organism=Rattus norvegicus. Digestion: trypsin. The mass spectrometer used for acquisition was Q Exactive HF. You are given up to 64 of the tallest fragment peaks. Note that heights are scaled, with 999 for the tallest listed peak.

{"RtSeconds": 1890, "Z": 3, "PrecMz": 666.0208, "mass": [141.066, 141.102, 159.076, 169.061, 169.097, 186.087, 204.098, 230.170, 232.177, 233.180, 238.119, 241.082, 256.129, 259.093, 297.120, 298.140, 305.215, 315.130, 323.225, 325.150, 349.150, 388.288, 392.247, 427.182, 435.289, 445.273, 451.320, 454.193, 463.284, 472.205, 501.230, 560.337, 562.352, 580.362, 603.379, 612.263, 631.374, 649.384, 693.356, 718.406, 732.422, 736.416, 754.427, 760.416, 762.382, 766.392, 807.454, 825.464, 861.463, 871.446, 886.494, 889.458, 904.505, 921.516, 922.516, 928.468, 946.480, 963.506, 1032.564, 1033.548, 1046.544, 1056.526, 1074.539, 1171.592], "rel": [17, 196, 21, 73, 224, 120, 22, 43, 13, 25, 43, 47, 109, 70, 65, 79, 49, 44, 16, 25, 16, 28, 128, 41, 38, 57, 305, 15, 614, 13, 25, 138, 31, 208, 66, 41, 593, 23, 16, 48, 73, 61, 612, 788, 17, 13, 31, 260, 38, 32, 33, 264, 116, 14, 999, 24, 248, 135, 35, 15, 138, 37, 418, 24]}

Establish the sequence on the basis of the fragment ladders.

Precursor (3+) at m/z 666.0208: neutral mass 1995.041 Da.

We read the y series from the C-terminus, starting from water plus a proton (19.018):
y1 451.320: +432.302 = K(+304.21)
y2 580.362: +129.042 = E
y4 754.427: +174.065 = a gap consistent with S + S
y5 825.464: +71.037 = A
y6 922.516: +97.052 = P
What is left from the last y ion to MH+: 1073.53 = an unread stretch

b ladder (N-terminus first), start = proton (1.007):
b1 392.247: +391.240 = S with the terminal +304.21
b2 463.284: +71.037 = A
b3 560.337: +97.053 = P
b4 631.374: +71.037 = A
b5 760.416: +129.042 = E
b6 889.458: +129.042 = E
b7 946.480: +57.022 = G
b8 1074.539: +128.059 = Q
b9 1171.592: +97.053 = P

Result: [TMTpro]-SAPAEEGQPA[gap 174.065]EK[TMTpro], incomplete where a mass is shown.

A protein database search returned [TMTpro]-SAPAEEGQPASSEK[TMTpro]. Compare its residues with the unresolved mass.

174.065 Da is SS, whose residues add up to 174.064.
The whole peptide comes to 1995.041 Da, against 1995.041 measured.

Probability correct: 0.99
Fragment matches:
  141.07 int AS-H2O
  141.10 int AP-CO
  159.08 int AS
  169.10 int AP
  186.09 int GQ
  238.12 int PAS-H2O
  241.08 int EE-H2O
  256.13 int PAS
  259.09 int EE
  297.12 int EGQ-H2O
  298.14 int PAE
  305.22 intact tag
  315.13 int EGQ
  392.25 b1
  427.18 int PAEE
  435.29 a2
  445.27 b2-H2O
  451.32 y1
  463.28 b2
  472.21 int PASSE
  560.34 b3
  562.35 y2-H2O
  580.36 y2
  603.38 a4
  612.26 int PAEEGQ
  631.37 b4
  649.38 y3-H2O
  732.42 a5
  736.42 y4-H2O
  754.43 y4
  760.42 b5
  807.45 y5-H2O
  825.46 y5
  861.46 a6
  871.45 b6-H2O
  889.46 b6
  904.51 y6-H2O
  922.52 y6
  928.47 b7-H2O
  946.48 b7
  1032.56 y7-H2O
  1033.55 y7-NH3
  1046.54 a8
  1056.53 b8-H2O
  1074.54 b8
  1171.59 b9